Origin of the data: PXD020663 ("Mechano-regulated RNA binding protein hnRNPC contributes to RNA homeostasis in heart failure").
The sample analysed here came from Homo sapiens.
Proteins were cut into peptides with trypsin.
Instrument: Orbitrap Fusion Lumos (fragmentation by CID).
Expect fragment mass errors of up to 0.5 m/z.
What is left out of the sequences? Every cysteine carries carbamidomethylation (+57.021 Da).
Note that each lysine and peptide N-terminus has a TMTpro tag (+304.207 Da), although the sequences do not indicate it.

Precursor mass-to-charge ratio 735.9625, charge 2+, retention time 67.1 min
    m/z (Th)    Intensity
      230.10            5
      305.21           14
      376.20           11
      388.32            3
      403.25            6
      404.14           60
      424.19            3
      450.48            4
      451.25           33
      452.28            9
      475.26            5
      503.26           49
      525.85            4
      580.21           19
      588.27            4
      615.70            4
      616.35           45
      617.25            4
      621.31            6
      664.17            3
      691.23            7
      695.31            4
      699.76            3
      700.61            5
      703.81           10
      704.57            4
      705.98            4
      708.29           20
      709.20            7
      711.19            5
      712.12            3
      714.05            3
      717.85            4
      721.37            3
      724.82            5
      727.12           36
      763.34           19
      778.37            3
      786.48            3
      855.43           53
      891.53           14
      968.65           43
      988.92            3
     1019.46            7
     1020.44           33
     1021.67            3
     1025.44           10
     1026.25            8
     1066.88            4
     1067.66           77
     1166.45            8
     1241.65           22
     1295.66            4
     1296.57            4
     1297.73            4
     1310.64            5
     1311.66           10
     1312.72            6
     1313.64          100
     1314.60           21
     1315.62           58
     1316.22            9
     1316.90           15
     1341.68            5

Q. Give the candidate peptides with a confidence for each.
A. VVIFQEK (almost certain)

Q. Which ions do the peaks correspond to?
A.
451.25,y1+
580.21,y2+
708.29,y3+
855.43,y4+
968.65,y5+
1067.66,y6+
404.14,b1+
503.26,b2+
616.35,b3+
763.34,b4+
891.53,b5+
1020.44,b6+
691.23,y3-NH3+
376.20,a1+
475.26,a2+
588.27,a3+
727.12,precursor-H2O++
452.28,y1+ isotope
617.25,b3+ isotope
709.20,y3+ isotope